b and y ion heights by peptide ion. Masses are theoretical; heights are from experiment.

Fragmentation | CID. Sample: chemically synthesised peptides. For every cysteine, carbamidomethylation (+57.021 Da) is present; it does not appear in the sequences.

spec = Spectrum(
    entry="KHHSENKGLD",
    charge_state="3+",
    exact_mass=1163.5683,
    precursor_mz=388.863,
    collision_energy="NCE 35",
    ions={134.045: (117, "y1+"), 202.114: (28, "b3++"), 247.129: (11, "y2+"), 266.161: (93, "b2+"), 304.150: (49, "y3+"), 310.151: (262, "b5++"), 338.169: (45, "y6++"), 367.172: (110, "b6++"), 381.685: (198, "y7++"), 403.220: (104, "b3+"), 450.215: (459, "y8++"), 516.273: (361, "b9++"), 518.744: (999, "y9++"), 546.288: (223, "y5+"), 675.331: (93, "y6+")}
)

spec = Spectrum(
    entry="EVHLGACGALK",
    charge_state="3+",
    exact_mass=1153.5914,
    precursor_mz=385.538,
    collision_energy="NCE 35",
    ions={147.113: (181, "y1+"), 166.121: (15, "y3++"), 194.631: (122, "y4++"), 229.118: (12, "b2+"), 240.134: (14, "b4++"), 260.197: (258, "y2+"), 274.647: (637, "y5++"), 304.164: (542, "b6++"), 310.165: (78, "y6++"), 331.234: (141, "y3+"), 338.676: (41, "y7++"), 366.177: (43, "b3+"), 388.255: (665, "y4+"), 395.218: (17, "y8++"), 412.690: (10, "b8++"), 448.208: (17, "b9++"), 463.747: (84, "y9++"), 479.261: (6, "b4+"), 504.750: (17, "b10++"), 513.282: (25, "y10++"), 536.283: (6, "b5+"), 548.286: (999, "y5+"), 607.320: (167, "b6+"), 619.323: (16, "y6+"), 676.345: (2, "y7+"), 789.429: (1, "y8+"), 895.409: (3, "b9+")}
)

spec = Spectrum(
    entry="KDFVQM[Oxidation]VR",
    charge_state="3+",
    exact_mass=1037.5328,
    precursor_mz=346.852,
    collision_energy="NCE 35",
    ions={137.597: (8, "y2++"), 175.119: (166, "y1+"), 196.102: (2, "b3++"), 211.115: (40, "y3++"), 244.129: (33, "b2+"), 245.637: (72, "b4++"), 274.187: (184, "y2+"), 275.144: (225, "y4++"), 309.666: (520, "b5++"), 324.679: (110, "y5++"), 383.184: (165, "b6++"), 391.198: (207, "b3+"), 398.213: (57, "y6++"), 421.223: (656, "y3+"), 432.718: (92, "b7++"), 455.726: (145, "y7++"), 490.266: (999, "b4+"), 549.281: (175, "y4+"), 618.325: (39, "b5+"), 648.350: (2, "y5+"), 765.360: (8, "b6+")}
)

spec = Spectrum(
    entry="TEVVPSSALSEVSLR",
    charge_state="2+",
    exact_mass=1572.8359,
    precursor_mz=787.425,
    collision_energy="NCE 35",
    ions={231.098: (47, "b2+"), 288.203: (5, "y2+"), 330.166: (195, "b3+"), 375.235: (33, "y3+"), 402.235: (8, "y7++"), 429.234: (163, "b4+"), 437.753: (1, "y8++"), 474.303: (23, "y4+"), 481.269: (1, "y9++"), 524.785: (1, "y10++"), 526.287: (6, "b5+"), 573.312: (148, "y11++"), 603.346: (23, "y5+"), 613.319: (7, "b6+"), 622.846: (79, "y12++"), 672.380: (32, "y13++"), 690.378: (58, "y6+"), 700.351: (14, "b7+"), 736.901: (2, "y14++"), 771.388: (21, "b8+"), 803.462: (42, "y7+"), 874.499: (32, "y8+"), 884.472: (30, "b9+"), 961.531: (19, "y9+"), 971.504: (12, "b10+"), 1048.563: (25, "y10+"), 1100.547: (13, "b11+"), 1145.616: (999, "y11+"), 1199.615: (31, "b12+"), 1244.684: (62, "y12+"), 1286.647: (7, "b13+"), 1343.753: (24, "y13+"), 1399.731: (7, "b14+")}
)

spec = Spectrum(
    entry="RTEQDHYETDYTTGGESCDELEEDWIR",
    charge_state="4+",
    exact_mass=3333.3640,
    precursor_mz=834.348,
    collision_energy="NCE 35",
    ions={256.453: (55, "b6+++"), 258.132: (14, "b4++"), 258.156: (14, "b2+"), 288.203: (210, "y2+"), 295.158: (22, "y4++"), 384.175: (17, "b6++"), 387.199: (22, "b3+"), 387.504: (22, "b9+++"), 424.201: (59, "y6++"), 425.846: (9, "b10+++"), 465.707: (17, "b7++"), 474.282: (234, "y3+"), 480.743: (44, "y7++"), 515.257: (23, "b4+"), 530.228: (68, "b8++"), 566.573: (10, "b14+++"), 580.752: (37, "b9++"), 585.580: (65, "b15+++"), 589.309: (445, "y4+"), 628.594: (110, "b16+++"), 630.284: (33, "b5+"), 638.265: (166, "b10++"), 657.605: (107, "b17+++"), 718.352: (538, "y5+"), 719.797: (443, "b11++"), 726.309: (212, "y11++"), 749.291: (153, "b19+++"), 767.343: (61, "b6+"), 770.321: (395, "b12++"), 790.830: (96, "y12++"), 792.305: (395, "b20+++"), 819.341: (95, "y13++"), 820.845: (304, "b13++"), 847.394: (561, "y6+"), 849.356: (251, "b14++"), 873.014: (464, "b22+++"), 877.866: (74, "b15++"), 898.376: (32, "y15++"), 902.370: (70, "y22+++"), 916.028: (620, "b23+++"), 930.406: (64, "b7+"), 940.712: (16, "y23+++"), 942.388: (662, "b16++"), 954.370: (618, "b24+++"), 960.479: (243, "y7+"), 983.398: (40, "y24+++"), 985.904: (228, "b17++"), 1016.397: (731, "b25+++"), 1026.412: (12, "y25+++"), 1030.431: (18, "y17++"), 1054.091: (999, "b26+++"), 1059.449: (46, "b8+"), 1065.919: (132, "b18++"), 1087.945: (34, "y18++"), 1089.521: (146, "y8+"), 1123.432: (57, "b19++"), 1138.468: (68, "y19++"), 1160.497: (24, "b9+"), 1187.954: (602, "b20++"), 1204.548: (100, "y9+"), 1244.496: (212, "b21++"), 1275.524: (23, "b10+"), 1284.521: (10, "y21++"), 1309.017: (16, "b22++"), 1364.579: (45, "y10+"), 1410.564: (5, "y23++"), 1431.052: (197, "b24++"), 1438.587: (3, "b11+"), 1451.611: (22, "y11+"), 1524.091: (113, "b25++"), 1539.635: (9, "b12+"), 1580.633: (3, "b26++"), 1580.653: (3, "y12+"), 1589.639: (6, "y26++"), 1637.675: (7, "y13+"), 1970.800: (4, "b17+")}
)

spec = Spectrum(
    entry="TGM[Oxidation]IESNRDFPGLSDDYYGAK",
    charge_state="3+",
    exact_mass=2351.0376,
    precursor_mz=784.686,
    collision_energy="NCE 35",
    ions={275.171: (20, "y3+"), 301.153: (10, "y5++"), 306.112: (98, "b3+"), 358.666: (14, "y6++"), 416.180: (4, "y7++"), 419.196: (56, "b4+"), 438.235: (67, "y4+"), 453.211: (37, "b8++"), 459.696: (21, "y8++"), 510.724: (86, "b9++"), 516.238: (48, "y9++"), 544.748: (24, "y10++"), 548.238: (93, "b5+"), 584.259: (342, "b10++"), 593.275: (985, "y11++"), 601.298: (110, "y5+"), 632.785: (120, "b11++"), 635.271: (41, "b6+"), 661.296: (159, "b12++"), 666.809: (182, "y12++"), 716.325: (134, "y6+"), 717.838: (323, "b13++"), 724.322: (53, "y13++"), 749.313: (135, "b7+"), 761.354: (134, "b14++"), 802.373: (41, "y14++"), 818.867: (36, "b15++"), 831.352: (192, "y7+"), 859.394: (135, "y15++"), 876.381: (42, "b16++"), 902.910: (603, "y16++"), 905.415: (91, "b8+"), 918.384: (601, "y8+"), 957.912: (43, "b17++"), 967.432: (999, "y17++"), 1020.441: (128, "b9+"), 1031.468: (160, "y9+"), 1039.444: (74, "b18++"), 1067.955: (43, "b19++"), 1088.490: (262, "y10+"), 1097.491: (96, "y19++"), 1126.002: (18, "y20++"), 1167.510: (707, "b10+"), 1185.542: (603, "y11+"), 1321.584: (21, "b12+"), 1332.611: (43, "y12+"), 1434.668: (8, "b13+"), 1447.638: (11, "y13+")}
)

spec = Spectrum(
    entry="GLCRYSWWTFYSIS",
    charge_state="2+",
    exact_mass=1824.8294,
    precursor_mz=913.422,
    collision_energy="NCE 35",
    ions={306.166: (46, "y3+"), 331.143: (8, "b3+"), 462.213: (6, "b7++"), 469.229: (201, "y4+"), 487.245: (64, "b4+"), 555.253: (6, "b8++"), 605.777: (31, "b9++"), 616.298: (171, "y5+"), 650.308: (153, "b5+"), 679.311: (187, "b10++"), 717.345: (213, "y6+"), 737.340: (338, "b6+"), 748.354: (89, "y11++"), 884.911: (134, "y13++"), 903.425: (185, "y7+"), 923.419: (613, "b7+"), 1089.504: (130, "y8+"), 1109.499: (999, "b8+"), 1176.536: (26, "y9+"), 1210.546: (534, "b9+"), 1339.599: (40, "y10+"), 1357.615: (725, "b10+"), 1495.700: (12, "y11+"), 1520.678: (430, "b11+"), 1607.710: (95, "b12+"), 1655.731: (2, "y12+"), 1720.794: (1, "b13+")}
)

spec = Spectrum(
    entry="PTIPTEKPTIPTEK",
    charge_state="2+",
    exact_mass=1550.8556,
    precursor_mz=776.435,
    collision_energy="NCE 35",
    ions={276.155: (23, "y2+"), 312.192: (65, "b3+"), 377.203: (26, "y3+"), 384.219: (24, "b7++"), 393.224: (10, "y7++"), 409.245: (22, "b4+"), 432.745: (2, "b8++"), 457.271: (27, "y8++"), 474.256: (498, "y4+"), 483.269: (90, "b9++"), 510.292: (19, "b5+"), 572.316: (22, "y10++"), 587.340: (31, "y5+"), 588.337: (15, "b11++"), 620.843: (999, "y11++"), 639.335: (140, "b6+"), 677.385: (300, "y12++"), 688.388: (49, "y6+"), 703.382: (75, "b13++"), 727.909: (68, "y13++"), 767.430: (970, "b7+"), 785.440: (259, "y7+"), 864.483: (13, "b8+"), 913.535: (226, "y8+"), 965.530: (31, "b9+"), 1042.578: (71, "y9+"), 1078.614: (612, "b10+"), 1143.626: (67, "y10+"), 1175.667: (6, "b11+"), 1240.678: (961, "y11+"), 1276.715: (12, "b12+"), 1353.762: (13, "y12+"), 1405.757: (43, "b13+"), 1454.810: (6, "y13+")}
)

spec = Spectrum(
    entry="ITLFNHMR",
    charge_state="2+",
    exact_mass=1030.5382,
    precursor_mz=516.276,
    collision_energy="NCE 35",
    ions={175.119: (28, "y1+"), 215.139: (98, "b2+"), 279.134: (14, "y4++"), 306.159: (116, "y2+"), 328.223: (17, "b3+"), 352.668: (82, "y5++"), 363.700: (2, "b6++"), 409.211: (999, "y6++"), 429.221: (6, "b7++"), 443.218: (122, "y3+"), 459.734: (798, "y7++"), 475.292: (22, "b4+"), 557.261: (342, "y4+"), 589.334: (16, "b5+"), 704.330: (586, "y5+"), 726.393: (72, "b6+"), 817.414: (532, "y6+"), 857.434: (52, "b7+"), 918.461: (83, "y7+")}
)

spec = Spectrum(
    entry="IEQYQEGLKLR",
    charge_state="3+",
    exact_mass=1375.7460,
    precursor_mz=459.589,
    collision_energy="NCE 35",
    ions={175.119: (3, "y1+"), 208.653: (1, "y3++"), 243.134: (150, "b2+"), 265.195: (1, "y4++"), 288.203: (6, "y2+"), 293.705: (24, "y5++"), 358.227: (13, "y6++"), 371.193: (29, "b3+"), 416.298: (16, "y3+"), 422.256: (34, "y7++"), 503.788: (207, "y8++"), 529.382: (2, "y4+"), 534.256: (4, "b4+"), 545.282: (1, "b9++"), 567.817: (999, "y9++"), 586.404: (6, "y5+"), 601.824: (1, "b10++"), 632.338: (205, "y10++"), 662.314: (2, "b5+"), 715.446: (4, "y6+"), 791.357: (3, "b6+"), 843.505: (3, "y7+"), 848.378: (1, "b7+"), 961.463: (1, "b8+"), 1006.568: (1, "y8+"), 1089.557: (1, "b9+")}
)

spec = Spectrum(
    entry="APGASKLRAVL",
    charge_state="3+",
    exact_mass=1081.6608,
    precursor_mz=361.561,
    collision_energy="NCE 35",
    ions={132.102: (17, "y1+"), 169.097: (66, "b2+"), 226.119: (4, "b3+"), 229.658: (1, "y4++"), 231.170: (1, "y2+"), 256.645: (2, "b6++"), 286.200: (10, "y5++"), 297.156: (5, "b4+"), 313.187: (1, "b7++"), 350.247: (5, "y6++"), 384.188: (2, "b5+"), 391.238: (1, "b8++"), 393.763: (15, "y7++"), 426.756: (4, "b9++"), 429.282: (13, "y8++"), 457.793: (999, "y9++"), 458.309: (999, "y4+"), 476.290: (82, "b10++"), 506.319: (525, "y10++"), 512.283: (6, "b6+"), 571.393: (10, "y5+"), 625.367: (1, "b7+"), 699.488: (1, "y6+"), 786.520: (1, "y7+"), 914.578: (1, "y9+")}
)